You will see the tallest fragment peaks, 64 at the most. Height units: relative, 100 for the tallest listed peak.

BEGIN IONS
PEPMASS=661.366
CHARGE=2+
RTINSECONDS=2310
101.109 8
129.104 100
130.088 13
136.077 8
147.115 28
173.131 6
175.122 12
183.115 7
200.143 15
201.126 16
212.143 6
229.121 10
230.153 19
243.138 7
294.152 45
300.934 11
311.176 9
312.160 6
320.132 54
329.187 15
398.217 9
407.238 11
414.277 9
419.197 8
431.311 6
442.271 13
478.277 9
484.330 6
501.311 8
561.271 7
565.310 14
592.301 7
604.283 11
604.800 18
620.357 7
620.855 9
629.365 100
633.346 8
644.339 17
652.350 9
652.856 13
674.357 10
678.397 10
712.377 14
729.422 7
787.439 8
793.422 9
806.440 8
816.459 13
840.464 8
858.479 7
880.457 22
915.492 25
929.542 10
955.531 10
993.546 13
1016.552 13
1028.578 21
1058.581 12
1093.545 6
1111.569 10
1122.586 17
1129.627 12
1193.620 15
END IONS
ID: KAELSDISAIM(+15.99)K
Confidence: 99%
Explained intensity: 66%
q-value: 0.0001
Protein match: GNAT family N-acetyltransferase (BTBSAS_10190, A0A1D2K000)
Location: 4-15
Neutral mass: 1320.717 Da
Assigned peaks: 101.109 = a1, 129.104 = y1-H2O, 130.088 = y1-NH3, 147.115 = y1, 183.115 = b2-NH3, 200.143 = b2, 230.153 = y2-CH4SO, 294.152 = y2, 311.176 = b3-H2O, 312.160 = b3-NH3, 329.187 = b3, 407.238 = y3, 414.277 = a4, 442.271 = b4, 478.277 = y4, 501.311 = y5-CH4SO, 565.310 = y5, 629.365 = parent-CH4SO^2, 644.339 = b6, 652.856 = parent-NH3^2, 678.397 = y6, 729.422 = y7-CH4SO, 793.422 = y7, 816.459 = y8-CH4SO, 880.457 = y8, 915.492 = b9, 929.542 = y9-CH4SO, 993.546 = y9, 1028.578 = b10, 1058.581 = y10-CH4SO, 1122.586 = y10, 1129.627 = y11-CH4SO, 1193.620 = y11

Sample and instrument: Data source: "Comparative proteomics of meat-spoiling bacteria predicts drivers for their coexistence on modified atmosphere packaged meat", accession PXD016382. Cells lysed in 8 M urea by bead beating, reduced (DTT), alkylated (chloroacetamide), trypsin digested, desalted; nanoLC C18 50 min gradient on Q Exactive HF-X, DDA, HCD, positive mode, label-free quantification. Conditions of this sample: material: bacterial cells; medium: meat simulation medium; time: exponential growth phase. The digestion used trypsin. Spectra were acquired by HCD fragmentation; the instrument was Q Exactive HF-X.